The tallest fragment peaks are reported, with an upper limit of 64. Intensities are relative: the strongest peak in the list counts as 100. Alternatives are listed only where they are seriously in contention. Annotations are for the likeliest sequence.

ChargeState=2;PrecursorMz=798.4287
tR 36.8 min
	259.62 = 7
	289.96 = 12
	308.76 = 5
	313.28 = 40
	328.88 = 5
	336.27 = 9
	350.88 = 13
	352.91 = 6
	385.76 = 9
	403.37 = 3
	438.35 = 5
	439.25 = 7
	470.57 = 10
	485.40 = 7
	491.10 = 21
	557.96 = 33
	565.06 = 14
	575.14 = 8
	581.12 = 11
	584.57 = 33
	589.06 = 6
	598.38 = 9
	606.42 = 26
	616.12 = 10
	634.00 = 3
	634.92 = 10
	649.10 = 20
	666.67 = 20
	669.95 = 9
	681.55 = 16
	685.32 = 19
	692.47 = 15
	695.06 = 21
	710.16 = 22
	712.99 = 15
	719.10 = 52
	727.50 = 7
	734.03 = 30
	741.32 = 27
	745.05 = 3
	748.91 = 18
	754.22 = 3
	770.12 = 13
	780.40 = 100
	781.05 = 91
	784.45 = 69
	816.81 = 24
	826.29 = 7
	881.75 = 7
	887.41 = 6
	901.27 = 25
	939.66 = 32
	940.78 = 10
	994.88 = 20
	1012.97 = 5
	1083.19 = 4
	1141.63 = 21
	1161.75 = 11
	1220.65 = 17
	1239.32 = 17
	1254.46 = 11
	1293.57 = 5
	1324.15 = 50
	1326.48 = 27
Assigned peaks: b4-NH3 438.35, y5 or b5 584.57, y12^2 or a6 685.32, y10 1141.63
Rank 1: NLNIEELDAAQLPR
ID confidence: 0.90
Competing matches: -
Monoisotopic mass: 1594.8315 Da
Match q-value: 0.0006

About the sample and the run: The specimen is from Trichococcus patagoniensis. The sample: strain: DSM 18806T; material: cells; treatment: growth at 30 °C; extract: French press lysate, in-gel tryptic digest; fraction: gel slice c. Digestion: trypsin. Precursors were fragmented using CID; instrument: LTQ Orbitrap. Fragment masses are of low resolution, good to about 0.5 m/z.